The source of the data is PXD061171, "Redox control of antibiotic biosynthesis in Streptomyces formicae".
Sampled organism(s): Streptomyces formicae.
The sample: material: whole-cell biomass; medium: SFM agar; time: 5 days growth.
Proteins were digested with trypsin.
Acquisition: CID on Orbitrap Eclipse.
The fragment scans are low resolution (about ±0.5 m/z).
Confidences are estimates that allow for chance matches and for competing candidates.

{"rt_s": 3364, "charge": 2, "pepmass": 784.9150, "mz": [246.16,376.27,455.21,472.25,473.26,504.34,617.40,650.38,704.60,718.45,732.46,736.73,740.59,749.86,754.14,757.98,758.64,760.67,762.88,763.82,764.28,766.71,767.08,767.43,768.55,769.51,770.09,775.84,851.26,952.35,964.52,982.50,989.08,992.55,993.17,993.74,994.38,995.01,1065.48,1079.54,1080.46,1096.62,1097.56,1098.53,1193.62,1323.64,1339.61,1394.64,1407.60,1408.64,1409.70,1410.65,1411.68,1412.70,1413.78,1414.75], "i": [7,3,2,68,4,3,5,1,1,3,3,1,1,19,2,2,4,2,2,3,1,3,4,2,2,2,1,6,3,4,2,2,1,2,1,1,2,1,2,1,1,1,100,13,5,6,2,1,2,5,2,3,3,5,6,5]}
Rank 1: (tmtpro)-AQLTTYDPEAR
How sure: 99%
Formula: C62[13C]7H110N16[15N]2O23
Matched intensity: 69%
Cleavages seen: 6 of 10
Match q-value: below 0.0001
Residues the ladder does not order: T5-D7, P8-E9, A10-R11
Ion assignments: y2 (246.16), b1 (376.27), y4 (472.25), y4 isotope (473.26), b2 (504.34), b3 (617.40), b4 (718.45), y6-18 (732.46), precursor-18^2 (775.84), y7 (851.26), y8 (952.35), b6-18 (964.52), b7-18 (1079.54), b7 (1097.56), b7 isotope (1098.53), y10 (1193.62), b9 (1323.64)